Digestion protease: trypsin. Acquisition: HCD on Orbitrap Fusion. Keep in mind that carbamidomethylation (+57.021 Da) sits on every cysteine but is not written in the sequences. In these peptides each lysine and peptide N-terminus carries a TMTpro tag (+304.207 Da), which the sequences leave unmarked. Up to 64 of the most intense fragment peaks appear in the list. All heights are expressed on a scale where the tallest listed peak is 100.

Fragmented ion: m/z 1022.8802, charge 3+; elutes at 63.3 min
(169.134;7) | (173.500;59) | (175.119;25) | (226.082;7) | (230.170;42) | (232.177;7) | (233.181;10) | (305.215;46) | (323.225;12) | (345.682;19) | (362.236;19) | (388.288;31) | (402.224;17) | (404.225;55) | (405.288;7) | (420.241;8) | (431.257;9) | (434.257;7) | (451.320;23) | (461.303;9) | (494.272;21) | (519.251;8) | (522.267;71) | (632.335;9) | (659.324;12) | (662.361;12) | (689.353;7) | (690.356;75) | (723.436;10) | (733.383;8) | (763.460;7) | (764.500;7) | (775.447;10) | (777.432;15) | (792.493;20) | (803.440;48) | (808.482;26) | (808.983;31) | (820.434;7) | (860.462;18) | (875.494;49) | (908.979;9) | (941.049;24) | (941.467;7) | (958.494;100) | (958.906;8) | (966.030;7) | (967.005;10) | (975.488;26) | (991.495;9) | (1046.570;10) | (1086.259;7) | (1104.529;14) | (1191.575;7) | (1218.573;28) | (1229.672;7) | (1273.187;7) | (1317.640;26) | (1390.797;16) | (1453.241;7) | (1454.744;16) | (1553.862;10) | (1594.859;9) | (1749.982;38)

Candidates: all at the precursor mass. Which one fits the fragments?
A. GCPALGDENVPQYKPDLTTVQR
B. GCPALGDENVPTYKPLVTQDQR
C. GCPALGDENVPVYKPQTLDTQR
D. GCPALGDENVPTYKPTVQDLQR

Answer C: GCPALGDENVPVYKPQTLDTQR. In terms of matched b and y ions, the counts are 14 for A, 14 for B, 22 for C and 14 for D.

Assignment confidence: near certain, 99%
Fragment annotation:
y(1)	175.12
y(3)	404.23
y(4)	519.25
y(5)	632.34
y(6)	733.38
y(8)	958.49
y(9)	1390.80
y(10)	1553.86
y(10)++	777.43
y(12)	1749.98
y(12)++	875.49
y(15)++	1046.57
y(20)++	1273.19
b(1)	362.24
b(2)	522.27
b(4)	690.36
b(5)	803.44
b(6)	860.46
b(7)	975.49
b(8)	1104.53
b(9)	1218.57
b(10)	1317.64
y(8)-NH3	941.47
a(2)	494.27
a(4)	662.36
a(5)	775.45
int. PVYK	792.49
intact tag	305.22